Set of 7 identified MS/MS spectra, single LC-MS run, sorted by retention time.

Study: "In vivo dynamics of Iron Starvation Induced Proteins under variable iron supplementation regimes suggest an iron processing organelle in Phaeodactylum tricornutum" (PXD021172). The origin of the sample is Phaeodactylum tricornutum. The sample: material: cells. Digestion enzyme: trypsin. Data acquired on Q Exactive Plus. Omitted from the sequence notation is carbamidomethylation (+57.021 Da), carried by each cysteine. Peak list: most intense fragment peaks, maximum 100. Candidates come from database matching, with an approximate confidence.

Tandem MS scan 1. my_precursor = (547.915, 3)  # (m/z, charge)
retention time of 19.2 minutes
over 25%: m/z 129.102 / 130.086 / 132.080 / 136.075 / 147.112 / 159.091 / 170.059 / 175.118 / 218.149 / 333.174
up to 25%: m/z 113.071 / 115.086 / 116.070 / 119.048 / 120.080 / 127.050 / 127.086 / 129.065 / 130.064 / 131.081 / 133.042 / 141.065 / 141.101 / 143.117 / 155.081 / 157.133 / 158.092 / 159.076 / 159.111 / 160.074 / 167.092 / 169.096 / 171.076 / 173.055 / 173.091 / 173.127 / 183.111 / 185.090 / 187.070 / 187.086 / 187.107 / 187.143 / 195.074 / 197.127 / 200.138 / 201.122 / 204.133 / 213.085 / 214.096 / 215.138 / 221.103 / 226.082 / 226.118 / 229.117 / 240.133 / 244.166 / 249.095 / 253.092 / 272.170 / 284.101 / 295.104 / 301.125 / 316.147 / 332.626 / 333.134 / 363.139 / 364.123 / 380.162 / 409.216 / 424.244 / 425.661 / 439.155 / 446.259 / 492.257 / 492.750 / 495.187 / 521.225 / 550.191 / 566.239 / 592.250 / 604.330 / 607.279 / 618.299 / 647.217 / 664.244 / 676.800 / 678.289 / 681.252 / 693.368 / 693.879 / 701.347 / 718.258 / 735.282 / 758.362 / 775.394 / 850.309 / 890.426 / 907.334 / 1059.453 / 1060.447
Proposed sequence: WNQHDADGNGTLDAK 99%
Assignments: y1-H2O = 129.102; immonium W = 159.091; y2 = 218.149; y1 = 147.112; y1-NH3 = 130.086; y3 = 333.174; y6 = 604.330; b5-NH3 = 664.244; y4 = 446.259; b5-NH3^2 = 332.626; y2-H2O = 200.138; y2-NH3 = 201.122; y8 = 775.394; b6-NH3 = 735.282; b8-NH3 = 907.334; b4 = 566.239; y3^2 = 167.092; b7-NH3 = 850.309; b2-NH3 = 284.101; y12^2 = 607.279; y8-NH3 = 758.362; y7-NH3 = 701.347; y9 = 890.426; y11-NH3 = 1059.453; int(HDAD) = 439.155; y3-NH3 = 316.147; b7-NH3^2 = 425.661; b2 = 301.125

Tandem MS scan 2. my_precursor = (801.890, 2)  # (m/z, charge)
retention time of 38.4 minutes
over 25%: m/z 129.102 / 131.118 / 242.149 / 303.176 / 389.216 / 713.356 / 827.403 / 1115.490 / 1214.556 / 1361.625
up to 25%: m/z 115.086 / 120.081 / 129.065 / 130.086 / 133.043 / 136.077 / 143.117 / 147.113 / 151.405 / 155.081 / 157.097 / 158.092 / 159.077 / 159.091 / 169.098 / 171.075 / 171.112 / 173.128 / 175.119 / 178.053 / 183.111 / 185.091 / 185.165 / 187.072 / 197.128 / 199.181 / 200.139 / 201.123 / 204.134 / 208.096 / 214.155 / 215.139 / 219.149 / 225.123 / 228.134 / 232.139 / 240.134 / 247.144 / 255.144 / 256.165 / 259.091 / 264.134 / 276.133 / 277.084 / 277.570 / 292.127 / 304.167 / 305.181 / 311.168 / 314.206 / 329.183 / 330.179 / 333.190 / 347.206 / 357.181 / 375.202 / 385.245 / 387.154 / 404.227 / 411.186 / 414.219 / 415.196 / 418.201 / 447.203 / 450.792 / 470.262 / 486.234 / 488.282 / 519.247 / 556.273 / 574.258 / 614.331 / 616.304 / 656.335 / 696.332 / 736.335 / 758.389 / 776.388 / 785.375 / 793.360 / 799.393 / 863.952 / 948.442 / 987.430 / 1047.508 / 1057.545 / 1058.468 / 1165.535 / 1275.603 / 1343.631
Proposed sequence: IQFVGACNPPTDAGR 99%
Assignments: b2 = 242.149; y7 = 713.356; y11 = 1115.490; y3 = 303.176; b3 = 389.216; int(VG-CO) = 129.102; y8 = 827.403; y12 = 1214.556; y13 = 1361.625; y1 = 175.119; immonium F = 120.081; y9 = 987.430; y10 = 1058.468; b2-NH3 = 225.123; int(FV-CO) = 219.149; int(VGA) = 228.134; y7-NH3 = 696.332; y6 = 616.304; int(FVG) = 304.167; int(QFV) = 375.202; int(DA-CO) = 159.077; y4 = 418.201; y14-H2O^2 = 736.335; int(FV) = 247.144; int(QF) = 276.133; int(VG) = 157.097; int(PPTD) = 411.186; immonium C(cam) = 133.043; int(DA) = 187.072; y7^2 = 357.181; y5 = 519.247; b4 = 488.282; y2 = 232.139; a2 = 214.155; int(GA) = 129.065; y1-NH3 = 158.092

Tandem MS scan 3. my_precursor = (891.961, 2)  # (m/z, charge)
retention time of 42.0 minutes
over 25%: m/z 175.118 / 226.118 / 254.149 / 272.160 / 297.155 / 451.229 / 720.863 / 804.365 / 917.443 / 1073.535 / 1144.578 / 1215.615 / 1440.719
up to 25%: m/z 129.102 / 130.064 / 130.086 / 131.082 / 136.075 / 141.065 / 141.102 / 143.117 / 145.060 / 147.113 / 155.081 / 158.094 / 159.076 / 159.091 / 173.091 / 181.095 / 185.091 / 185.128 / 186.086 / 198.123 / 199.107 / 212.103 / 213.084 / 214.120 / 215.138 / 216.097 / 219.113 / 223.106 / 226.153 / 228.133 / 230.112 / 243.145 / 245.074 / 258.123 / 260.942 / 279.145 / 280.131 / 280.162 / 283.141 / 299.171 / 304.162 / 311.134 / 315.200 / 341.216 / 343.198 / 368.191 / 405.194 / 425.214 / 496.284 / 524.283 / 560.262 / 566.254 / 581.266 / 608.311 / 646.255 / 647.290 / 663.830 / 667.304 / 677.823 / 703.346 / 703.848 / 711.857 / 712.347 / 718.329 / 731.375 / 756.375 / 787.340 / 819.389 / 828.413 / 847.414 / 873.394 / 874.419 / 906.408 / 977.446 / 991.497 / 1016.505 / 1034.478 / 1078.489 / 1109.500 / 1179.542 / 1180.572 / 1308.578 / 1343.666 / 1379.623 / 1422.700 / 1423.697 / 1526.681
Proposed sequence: GTLAPQAAGVIHTDFER 99%
Assignments: y13 = 1440.719; b3-H2O = 254.149; y13^2 = 720.863; y10 = 1144.578; int(PQ) = 226.118; y9 = 1073.535; y11 = 1215.615; y7 = 917.443; y3 = 451.229; y6 = 804.365; b3 = 272.160; int(APQ) = 297.155; y1 = 175.118; int(APQA) = 368.191; y5 = 667.304; y12 = 1343.666; b4 = 343.198; int(PQ-CO) = 198.123; y11^2 = 608.311; int(PQAAGV) = 524.283; y4 = 566.254; y12-NH3^2 = 663.830; y8 = 1016.505; y13-NH3 = 1423.697; b2 = 159.076; int(PQAAG) = 425.214; a4 = 315.200; y13-H2O^2 = 711.857; y14^2 = 756.375; int(LA) = 185.128; int(TL) = 215.138; y13-NH3^2 = 712.347; y13-H2O = 1422.700; int(AAGV) = 299.171; int(AGV) = 228.133; b15-H2O^2 = 731.375; b2-H2O = 141.065; y2 = 304.162; y6-NH3 = 787.340; int(AGVI) = 341.216; a2 = 131.082; y1-NH3 = 158.094
Probable co-eluting peptide: WAFAETTASTASPQCR (2+, m/z 892.41): b2 = 258.123; b3 = 405.194; y4 = 560.262; y5 = 647.290; y6 = 718.329; y8 = 906.408; y9 = 977.446; y10 = 1078.489; y11 = 1179.542; y12 = 1308.578; y13 = 1379.623; y14 = 1526.681

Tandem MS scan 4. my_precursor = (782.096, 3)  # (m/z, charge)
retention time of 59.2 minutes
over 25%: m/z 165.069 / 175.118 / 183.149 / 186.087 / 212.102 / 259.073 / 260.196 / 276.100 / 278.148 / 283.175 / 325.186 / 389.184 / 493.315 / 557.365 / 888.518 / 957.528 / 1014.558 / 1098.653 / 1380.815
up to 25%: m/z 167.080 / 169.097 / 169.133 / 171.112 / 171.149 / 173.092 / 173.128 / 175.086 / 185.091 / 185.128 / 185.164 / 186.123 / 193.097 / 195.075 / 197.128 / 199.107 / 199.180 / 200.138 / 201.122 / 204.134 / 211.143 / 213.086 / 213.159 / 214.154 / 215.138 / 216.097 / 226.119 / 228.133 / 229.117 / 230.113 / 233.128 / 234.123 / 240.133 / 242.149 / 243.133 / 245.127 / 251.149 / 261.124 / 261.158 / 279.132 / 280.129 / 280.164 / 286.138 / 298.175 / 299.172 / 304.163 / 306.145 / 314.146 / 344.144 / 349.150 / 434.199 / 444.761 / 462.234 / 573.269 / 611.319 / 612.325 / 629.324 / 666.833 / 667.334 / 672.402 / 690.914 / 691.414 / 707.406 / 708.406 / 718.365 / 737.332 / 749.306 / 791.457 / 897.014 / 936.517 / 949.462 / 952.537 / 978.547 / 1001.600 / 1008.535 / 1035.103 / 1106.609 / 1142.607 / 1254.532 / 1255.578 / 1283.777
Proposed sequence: M[Oxidation]QLYGQLNPGKPIPSFPSIIK 99%
Assignments: y8 = 888.518; y10 = 1098.653; b2 = 276.100; b3 = 389.184; int(PGK) = 283.175; y5 = 557.365; b3-CH4SO = 325.186; y13 = 1380.815; b2-NH3 = 259.073; y2 = 260.196; b2-CH4SO = 212.102; int(PGKPI) = 493.315; int(YGQ) = 349.150; y17^2 = 897.014; int(PSFPSI) = 629.324; y13^2+i = 691.414; y18^2 = 978.547; y13^2 = 690.914; int(GQL) = 299.172; int(IPS) = 298.175; int(QLYG) = 462.234; int(IPS-H2O) = 280.164; b6 = 737.332; y8^2 = 444.761; y7 = 791.457; y12 = 1283.777; y9 = 1001.600

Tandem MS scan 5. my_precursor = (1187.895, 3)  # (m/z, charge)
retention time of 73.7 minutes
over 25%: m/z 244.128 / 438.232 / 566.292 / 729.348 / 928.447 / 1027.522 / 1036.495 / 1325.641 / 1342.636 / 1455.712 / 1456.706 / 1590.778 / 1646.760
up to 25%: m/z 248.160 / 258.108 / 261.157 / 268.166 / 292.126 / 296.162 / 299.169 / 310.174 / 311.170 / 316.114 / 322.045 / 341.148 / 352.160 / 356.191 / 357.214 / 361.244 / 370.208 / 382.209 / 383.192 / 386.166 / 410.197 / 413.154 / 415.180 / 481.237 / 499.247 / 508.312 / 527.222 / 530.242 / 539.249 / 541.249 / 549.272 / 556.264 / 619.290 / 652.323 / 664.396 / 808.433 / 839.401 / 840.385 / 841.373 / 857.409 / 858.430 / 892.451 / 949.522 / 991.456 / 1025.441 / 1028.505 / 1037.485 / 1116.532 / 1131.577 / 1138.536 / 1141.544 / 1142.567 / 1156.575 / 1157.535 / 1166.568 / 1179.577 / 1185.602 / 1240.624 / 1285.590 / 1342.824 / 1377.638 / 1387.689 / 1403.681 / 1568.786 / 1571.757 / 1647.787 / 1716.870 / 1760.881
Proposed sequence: EAINAGIDEEM[Oxidation]ARDESVFIIGEEVAQYQGAYK 90%
Assignments: y12 = 1342.636; y6 = 729.348; y8 = 928.447; y4 = 438.232; y13+i = 1456.706; y13 = 1455.712; y5 = 566.292; y9 = 1027.522; y10 = 1156.575; y2 = 310.174; int(AIN) = 299.169; y7 = 857.409; y14 = 1568.786; b5 = 499.247; b5-H2O = 481.237; y11 = 1285.590; y20-H2O^2 = 1142.567; int(QY) = 292.126; y7-NH3 = 840.385; y5-NH3 = 549.272; y10-H2O = 1138.536; b3-H2O = 296.162; b10-NH3 = 1025.441; b6 = 556.264; int(GEE) = 316.114; b7-NH3 = 652.323; int(INAG) = 356.191; int(GIDE) = 415.180; y15^2 = 858.430; b6-NH3 = 539.249; b4-H2O = 410.197; int(AINA) = 370.208; int(FI) = 261.157

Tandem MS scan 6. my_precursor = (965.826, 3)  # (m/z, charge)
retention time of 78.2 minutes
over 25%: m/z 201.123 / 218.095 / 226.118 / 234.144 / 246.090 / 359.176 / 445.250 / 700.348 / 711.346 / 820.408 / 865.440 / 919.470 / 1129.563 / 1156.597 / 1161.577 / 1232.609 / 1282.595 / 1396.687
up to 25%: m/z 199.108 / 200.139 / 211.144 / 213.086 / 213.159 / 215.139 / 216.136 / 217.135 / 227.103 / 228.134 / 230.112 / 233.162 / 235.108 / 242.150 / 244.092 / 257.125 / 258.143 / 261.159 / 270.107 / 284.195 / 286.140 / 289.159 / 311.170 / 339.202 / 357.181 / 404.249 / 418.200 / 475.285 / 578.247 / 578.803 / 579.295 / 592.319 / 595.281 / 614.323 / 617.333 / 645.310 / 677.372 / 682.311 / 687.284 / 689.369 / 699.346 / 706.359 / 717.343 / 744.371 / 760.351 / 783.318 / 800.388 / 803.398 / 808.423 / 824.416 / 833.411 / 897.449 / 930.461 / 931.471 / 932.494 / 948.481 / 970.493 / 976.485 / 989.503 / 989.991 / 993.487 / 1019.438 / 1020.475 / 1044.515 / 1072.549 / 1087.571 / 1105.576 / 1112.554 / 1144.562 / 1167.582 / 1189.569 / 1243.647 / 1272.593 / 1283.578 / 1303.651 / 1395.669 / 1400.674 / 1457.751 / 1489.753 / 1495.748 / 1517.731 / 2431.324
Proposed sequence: NMITGTSQADVAVLVIDSSQGGFEAGISK 90%
Assignments: y9 = 865.440; y2 = 234.144; b3 = 359.176; b2 = 246.090; a2 = 218.095; y13 = 1282.595; y4 = 404.249; y5 = 475.285; y10-NH3 = 976.485; y14 = 1395.669; y8 = 808.423; y10 = 993.487; y22-NH3^2 = 1087.571; b12 = 1189.569; y12 = 1167.582; int(AVL) = 284.195; b10 = 1019.438; int(AGI) = 242.150; int(GIS) = 258.143; int(ADV) = 286.140; y2-H2O = 216.136

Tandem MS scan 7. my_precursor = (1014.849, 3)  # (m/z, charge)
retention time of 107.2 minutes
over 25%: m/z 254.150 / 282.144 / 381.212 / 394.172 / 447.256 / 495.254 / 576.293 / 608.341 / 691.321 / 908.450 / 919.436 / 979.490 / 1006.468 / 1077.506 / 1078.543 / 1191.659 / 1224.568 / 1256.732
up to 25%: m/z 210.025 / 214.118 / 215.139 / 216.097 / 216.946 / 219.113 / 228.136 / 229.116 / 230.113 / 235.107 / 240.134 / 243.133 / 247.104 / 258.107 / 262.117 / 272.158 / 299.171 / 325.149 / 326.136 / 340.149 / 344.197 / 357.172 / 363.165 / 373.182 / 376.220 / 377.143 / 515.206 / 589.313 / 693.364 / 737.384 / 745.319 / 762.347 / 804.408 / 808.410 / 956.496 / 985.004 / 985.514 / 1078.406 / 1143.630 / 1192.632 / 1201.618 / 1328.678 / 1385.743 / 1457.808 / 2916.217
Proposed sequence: LKLELAQFAELEAFSQFASDLDEATQK 90%
Assignments: y10 = 1077.506; y9 = 1006.468; y11 = 1224.568; y4 = 447.256; y5 = 576.293; y8 = 919.436; b11 = 1256.732; y6 = 691.321; b10 = 1143.630; y7 = 804.408; b12 = 1385.743; y3 = 376.220; int(FSQ) = 363.165